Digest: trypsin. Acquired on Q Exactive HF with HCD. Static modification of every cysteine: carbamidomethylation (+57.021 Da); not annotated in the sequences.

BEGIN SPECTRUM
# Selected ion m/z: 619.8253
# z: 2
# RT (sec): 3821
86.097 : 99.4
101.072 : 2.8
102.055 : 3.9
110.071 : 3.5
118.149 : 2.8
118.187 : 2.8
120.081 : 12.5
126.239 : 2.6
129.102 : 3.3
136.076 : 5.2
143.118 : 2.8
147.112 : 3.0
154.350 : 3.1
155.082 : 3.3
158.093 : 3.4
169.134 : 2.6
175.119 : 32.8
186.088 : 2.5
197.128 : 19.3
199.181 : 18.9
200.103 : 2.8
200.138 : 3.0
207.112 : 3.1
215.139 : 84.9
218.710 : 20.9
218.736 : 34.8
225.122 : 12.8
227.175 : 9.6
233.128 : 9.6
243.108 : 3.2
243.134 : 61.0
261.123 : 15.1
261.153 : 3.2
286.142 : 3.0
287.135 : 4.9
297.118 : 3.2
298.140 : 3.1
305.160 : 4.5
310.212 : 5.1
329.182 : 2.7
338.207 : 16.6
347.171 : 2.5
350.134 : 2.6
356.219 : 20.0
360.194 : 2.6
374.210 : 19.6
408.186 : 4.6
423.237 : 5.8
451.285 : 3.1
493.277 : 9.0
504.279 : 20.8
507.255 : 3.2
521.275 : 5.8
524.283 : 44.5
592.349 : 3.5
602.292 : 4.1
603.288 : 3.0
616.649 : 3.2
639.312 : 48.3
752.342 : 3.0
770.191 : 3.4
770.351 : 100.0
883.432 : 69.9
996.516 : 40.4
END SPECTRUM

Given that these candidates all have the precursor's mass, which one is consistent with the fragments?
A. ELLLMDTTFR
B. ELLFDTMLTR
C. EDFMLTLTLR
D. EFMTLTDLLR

A, sequence ELLLMDTTFR. Per candidate, the matched b and y ions number 9 for A, 5 for B, 1 for C and 1 for D.

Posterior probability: 99%
Peak identities:
* 86.10 = immonium L/I
* 102.06 = a1+
* 120.08 = immonium F
* 158.09 = y1-NH3+
* 175.12 = y1+
* 199.18 = internal-LL-CO
* 215.14 = a2+
* 225.12 = b2-H2O+
* 227.18 = internal-LL
* 243.13 = b2+
* 305.16 = y2-NH3+
* 338.21 = b3-H2O+
* 356.22 = b3+
* 423.24 = y3+
* 507.26 = y4-NH3+
* 524.28 = y4+
* 639.31 = y5+
* 752.34 = y6-H2O+
* 770.35 = y6+
* 883.43 = y7+
* 996.52 = y8+